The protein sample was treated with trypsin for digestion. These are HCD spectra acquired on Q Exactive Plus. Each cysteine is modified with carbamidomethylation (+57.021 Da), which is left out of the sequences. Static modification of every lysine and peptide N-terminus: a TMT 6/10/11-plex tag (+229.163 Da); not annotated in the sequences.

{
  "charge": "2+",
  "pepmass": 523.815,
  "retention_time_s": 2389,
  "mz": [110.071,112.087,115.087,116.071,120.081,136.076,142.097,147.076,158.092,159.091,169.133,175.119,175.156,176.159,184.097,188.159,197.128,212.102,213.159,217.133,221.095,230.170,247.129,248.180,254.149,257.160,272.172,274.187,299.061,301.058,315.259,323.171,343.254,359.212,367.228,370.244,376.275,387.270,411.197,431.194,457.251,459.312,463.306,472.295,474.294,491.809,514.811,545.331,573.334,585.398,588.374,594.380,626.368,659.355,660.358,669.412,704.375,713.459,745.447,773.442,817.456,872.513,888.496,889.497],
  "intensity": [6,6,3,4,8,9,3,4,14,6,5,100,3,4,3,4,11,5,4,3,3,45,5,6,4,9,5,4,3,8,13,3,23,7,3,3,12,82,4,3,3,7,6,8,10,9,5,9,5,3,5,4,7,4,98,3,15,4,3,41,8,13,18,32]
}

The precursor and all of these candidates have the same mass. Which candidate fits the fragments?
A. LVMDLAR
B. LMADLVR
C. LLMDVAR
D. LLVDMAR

The answer is B. The b and y ion matches total 4 for A, 11 for B, 4 for C and 4 for D.

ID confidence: 0.99
Matched peaks: y1 = 175.119, b4 = 660.358, y3 = 387.270, intact tag = 230.170, b5 = 773.442, b1 = 343.254, y6 = 704.375, y1-NH3 = 158.092, a1 = 315.259, b6 = 872.513, b2 = 474.294, y2-NH3 = 257.160, b3 = 545.331, imm(R-NH3) = 112.087, prec-H2O 2+ = 514.811, y5 = 573.334, y2 = 274.187, int(LV) = 213.159, a5 = 745.447, int(MADL) = 431.194, y3-NH3 = 370.244